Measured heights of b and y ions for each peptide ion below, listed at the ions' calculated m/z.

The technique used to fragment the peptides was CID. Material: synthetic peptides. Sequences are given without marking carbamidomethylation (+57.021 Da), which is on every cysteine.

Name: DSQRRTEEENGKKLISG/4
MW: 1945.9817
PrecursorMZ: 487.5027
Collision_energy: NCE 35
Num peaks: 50
163.071 112 y2
203.066 4 b2
215.114 7 b5^3+
215.815 2 y6^3+
234.822 1 y7^3+
244.117 4 b4^2+
248.796 1 b6^3+
259.171 4 y5^2+
272.836 2 y8^3+
276.155 7 y3
315.850 2 y9^3+
322.167 21 b5^2+
323.218 17 y6^2+
331.125 17 b3
334.825 6 b8^3+
351.729 49 y7^2+
377.839 9 b9^3+
389.239 6 y4
408.751 117 y8^2+
435.561 113 y12^3+
437.212 55 b7^2+
473.272 204 y9^2+
477.559 7 b12^3+
501.734 145 b8^2+
517.334 88 y5
520.257 83 b13^3+
537.793 46 y10^2+
557.952 291 b14^3+
566.255 397 b9^2+
582.315 140 y15^3+
595.646 999 b15^3+
602.314 32 y11^2+
611.326 29 y16^3+
623.276 122 b10^2+
624.657 208 b16^3+
643.327 69 b5
645.429 42 y6
651.787 59 b11^2+
652.838 34 y12^2+
702.451 21 y7
715.835 86 b12^2+
779.882 42 b13^2+
816.494 10 y8
836.424 15 b14^2+
873.417 4 b7
916.485 1 y16^2+
936.482 1 b16^2+
945.536 1 y9
1002.460 2 b8
1131.503 1 b9

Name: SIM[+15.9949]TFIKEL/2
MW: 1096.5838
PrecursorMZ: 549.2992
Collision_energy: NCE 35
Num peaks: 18
201.123 155 b2
261.145 148 y2
325.200 5 y5^2+
348.159 161 b3
389.239 700 y3
419.231 41 b7^2+
449.206 631 b4
449.241 631 y7^2+
483.752 999 b8^2+
502.324 470 y4
505.783 155 y8^2+
596.275 174 b5
649.392 106 y5
709.359 600 b6
750.440 417 y6
837.454 119 b7
897.475 630 y7
966.496 538 b8

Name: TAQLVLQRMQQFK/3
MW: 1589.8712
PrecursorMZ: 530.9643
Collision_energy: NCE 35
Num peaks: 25
173.092 51 b2
294.181 3 y2
301.151 28 b3
341.173 3 y5^2+
414.235 36 b4
419.224 28 y6^2+
422.240 16 y3
455.777 19 b8^2+
483.253 81 y7^2+
513.303 73 b5
539.795 146 y8^2+
550.298 6 y4
585.327 5 b10^2+
589.329 202 y9^2+
626.387 12 b6
645.871 449 y10^2+
649.356 5 b11^2+
681.339 11 y5
709.900 999 y11^2+
722.890 6 b12^2+
745.419 43 y12^2+
754.446 5 b7
837.440 1 y6
1041.587 1 b9
1177.651 1 y9

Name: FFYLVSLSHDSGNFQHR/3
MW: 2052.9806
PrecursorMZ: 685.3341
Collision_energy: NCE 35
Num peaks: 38
294.156 8 y4^2+
295.144 87 b2
312.178 10 y2
351.178 9 y5^2+
423.204 46 y7^2+
440.236 18 y3
458.207 89 b3
480.718 9 y8^2+
547.787 3 b9^2+
549.247 55 y9^2+
571.292 60 b4
587.305 121 y4
592.763 93 y10^2+
649.305 82 y11^2+
670.360 48 b5
692.821 45 y12^2+
701.348 18 y5
734.349 9 b13^2+
742.355 371 y13^2+
757.392 11 b6
758.369 22 y6
798.898 291 y14^2+
845.401 36 y7
870.476 8 b7
871.912 71 b15^2+
880.429 999 y15^2+
940.442 15 b16^2+
953.963 59 y16^2+
957.508 5 b8
960.428 27 y8
1094.567 3 b9
1097.487 5 y9
1184.519 9 y10
1209.594 21 b10
1296.626 3 b11
1353.647 1 b12
1467.690 4 b13
1483.704 1 y13

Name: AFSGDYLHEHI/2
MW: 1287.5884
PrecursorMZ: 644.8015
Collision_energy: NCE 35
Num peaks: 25
219.113 54 b2
269.161 50 y2
306.145 27 b3
324.677 1 y5^2+
363.166 6 b4
398.203 55 y3
406.208 21 y6^2+
446.203 2 b8^2+
463.722 16 y7^2+
478.193 44 b5
492.233 86 y8^2+
510.725 2 b9^2+
535.749 999 y9^2+
579.254 301 b10^2+
609.283 113 y10^2+
648.346 43 y5
754.341 52 b7
811.410 182 y6
891.400 81 b8
926.437 60 y7
983.458 164 y8
1020.442 41 b9
1070.490 386 y9
1157.501 22 b10
1217.559 2 y10

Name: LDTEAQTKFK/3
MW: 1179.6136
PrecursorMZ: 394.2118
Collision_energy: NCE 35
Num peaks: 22
147.113 9 y1
229.118 152 b2
262.166 5 y4^2+
294.181 9 y2
326.195 5 y5^2+
330.166 15 b3
361.713 169 y6^2+
422.276 4 y3
426.235 50 y7^2+
444.227 7 b8^2+
459.209 17 b4
476.759 999 y8^2+
517.761 21 b9^2+
523.324 16 y4
530.246 9 b5
534.272 326 y9^2+
651.382 4 y5
658.304 4 b6
722.420 14 y6
759.352 1 b7
851.462 1 y7
887.447 1 b8

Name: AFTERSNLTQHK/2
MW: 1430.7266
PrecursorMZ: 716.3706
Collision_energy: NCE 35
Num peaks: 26
219.113 3 b2
284.172 89 y2
320.160 18 b3
370.706 2 y6^2+
412.230 23 y3
460.235 11 b8^2+
492.273 235 y8^2+
510.759 38 b9^2+
513.278 110 y4
574.788 51 b10^2+
605.304 60 b5
607.318 92 y10^2+
626.362 59 y5
643.318 574 b11^2+
680.852 87 y11^2+
692.336 143 b6
740.405 17 y6
806.379 71 b7
827.437 65 y7
919.463 284 b8
983.538 44 y8
1020.511 234 b9
1112.581 20 y9
1148.569 999 b10
1213.628 29 y10
1285.628 174 b11

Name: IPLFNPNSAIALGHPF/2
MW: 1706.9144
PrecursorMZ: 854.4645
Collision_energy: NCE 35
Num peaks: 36
263.139 85 y2
324.228 33 b3
400.198 26 y3
413.235 12 y8^2+
457.219 77 y4
471.297 61 b4
513.772 6 y10^2+
562.298 40 y11^2+
570.303 109 y5
585.340 220 b5
619.320 19 y12^2+
641.341 150 y6
682.392 17 b6
692.854 11 y13^2+
723.399 595 b14^2+
749.396 26 y14^2+
754.425 85 y7
771.925 122 b15^2+
796.435 26 b7
797.922 518 y15^2+
825.462 102 y8
883.467 11 b8
912.494 66 y9
954.504 71 b9
1026.537 62 y10
1067.588 94 b10
1123.589 999 y11
1138.625 174 b11
1237.632 381 y12
1251.710 120 b12
1308.731 208 b13
1384.701 195 y13
1445.790 174 b14
1497.785 67 y14
1542.843 1 b15
1594.838 6 y15

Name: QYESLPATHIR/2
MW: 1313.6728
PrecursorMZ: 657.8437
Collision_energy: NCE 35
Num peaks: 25
288.203 19 y2
292.129 41 b2
299.177 4 y5^2+
347.703 18 y6^2+
404.245 54 y7^2+
421.172 55 b3
425.262 52 y3
447.761 28 y8^2+
508.204 34 b4
512.283 38 y9^2+
514.246 7 b9^2+
526.310 44 y4
593.814 63 y10^2+
597.347 28 y5
621.288 128 b5
694.399 999 y6
718.341 4 b6
789.378 7 b7
807.484 86 y7
890.425 5 b8
894.516 135 y8
1023.558 134 y9
1027.484 12 b9
1140.568 27 b10
1186.621 14 y10

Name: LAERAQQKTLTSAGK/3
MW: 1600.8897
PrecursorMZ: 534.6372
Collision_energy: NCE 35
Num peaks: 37
185.128 74 b2
204.134 63 y2
232.129 2 y5^2+
271.158 4 b5^2+
275.171 41 y3
314.171 17 b3
335.188 20 b6^2+
339.195 14 y7^2+
362.203 82 y4
399.217 41 b7^2+
403.243 60 y8^2+
463.251 407 y5
463.264 407 b8^2+
467.272 36 y9^2+
470.272 77 b4
513.788 445 b9^2+
531.301 2 y10^2+
541.309 56 b5
566.820 28 y11^2+
570.330 67 b10^2+
576.335 423 y6
620.854 35 b11^2+
644.870 157 y12^2+
664.370 21 b12^2+
669.368 324 b6
677.383 999 y7
709.392 502 y13^2+
728.399 119 b14^2+
744.910 483 y14^2+
797.426 531 b7
805.478 150 y8
925.521 153 b8
933.536 23 y9
1026.569 6 b9
1061.595 1 y10
1132.632 3 y11
1139.653 2 b10